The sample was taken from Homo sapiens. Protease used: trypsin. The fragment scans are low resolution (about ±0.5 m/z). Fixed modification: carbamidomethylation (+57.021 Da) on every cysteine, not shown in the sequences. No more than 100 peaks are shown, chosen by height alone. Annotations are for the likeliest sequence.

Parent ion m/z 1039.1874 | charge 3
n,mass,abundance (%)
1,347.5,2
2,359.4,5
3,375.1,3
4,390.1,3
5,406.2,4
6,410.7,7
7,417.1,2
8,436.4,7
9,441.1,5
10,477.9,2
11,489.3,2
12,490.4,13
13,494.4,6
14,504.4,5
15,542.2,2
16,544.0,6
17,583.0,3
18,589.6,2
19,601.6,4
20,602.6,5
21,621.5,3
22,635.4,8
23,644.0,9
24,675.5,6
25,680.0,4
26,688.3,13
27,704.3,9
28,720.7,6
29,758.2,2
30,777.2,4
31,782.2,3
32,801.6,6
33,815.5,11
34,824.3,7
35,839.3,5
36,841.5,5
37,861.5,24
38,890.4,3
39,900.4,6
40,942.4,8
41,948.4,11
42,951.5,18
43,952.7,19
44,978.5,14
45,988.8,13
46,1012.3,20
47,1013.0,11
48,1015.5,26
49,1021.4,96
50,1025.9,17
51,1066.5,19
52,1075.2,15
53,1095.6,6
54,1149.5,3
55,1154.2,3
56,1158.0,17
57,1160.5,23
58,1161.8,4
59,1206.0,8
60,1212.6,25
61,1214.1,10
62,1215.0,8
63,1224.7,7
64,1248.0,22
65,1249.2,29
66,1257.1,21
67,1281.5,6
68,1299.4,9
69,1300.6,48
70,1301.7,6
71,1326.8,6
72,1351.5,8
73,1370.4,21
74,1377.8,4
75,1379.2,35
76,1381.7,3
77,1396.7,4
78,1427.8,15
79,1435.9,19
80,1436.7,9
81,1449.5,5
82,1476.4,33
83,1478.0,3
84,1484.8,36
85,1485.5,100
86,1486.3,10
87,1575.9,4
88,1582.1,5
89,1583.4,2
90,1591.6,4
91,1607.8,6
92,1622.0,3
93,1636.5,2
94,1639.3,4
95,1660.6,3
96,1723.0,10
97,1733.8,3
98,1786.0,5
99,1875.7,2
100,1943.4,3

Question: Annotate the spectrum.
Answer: y3 +LVK = 359.4 | y5 +LE = 601.6 | y6 +S = 688.3 | y7 +L = 801.6 | y10 +LVM[Oxidation] = 1160.5 | y15 = 1622.0 | y16 +T = 1723.0 | y19^2 +TEA = 1013.0 | b8 = 861.5 | b20^2 = 978.5 | b23^2 +LVM[Oxidation] = 1158.0 | b27^2 = 1379.2 | b28^2 +L = 1435.9 | b29^2 +V = 1485.5 | b21-H2O^2 = 1025.9 | b25-H2O^2 = 1249.2 | b27-H2O^2 = 1370.4 | b29-H2O^2 = 1476.4 | b9 or y8 = 948.4

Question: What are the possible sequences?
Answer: EHLNPQAASGSTEATSGTSELVM[Oxidation]LSLELVK 98%

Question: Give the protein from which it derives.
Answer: Transformation/transcription domain-associated protein (TRRAP, Q9Y4A5), residues 2303 to 2332.